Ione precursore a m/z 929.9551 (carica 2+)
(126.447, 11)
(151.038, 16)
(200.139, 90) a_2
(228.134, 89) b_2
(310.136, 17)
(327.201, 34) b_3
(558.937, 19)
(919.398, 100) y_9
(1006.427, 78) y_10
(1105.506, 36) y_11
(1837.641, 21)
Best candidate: NIVVDNVVSPSAGSN[Deamidated]EEK
How sure: 75%
Not ruled out: something unlisted (confidence 25%)

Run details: Species listed for the study: Spodoptera frugiperda and Trichoplusia ni. Experimental condition: strain: High Five; material: cells; extract: tryptic peptides, high pH reversed-phase prefractionated; method: MaxQuant Andromeda peak list, HCD FTMS. Protease used: trypsin. Note that fragments of known charge are reported as if singly charged.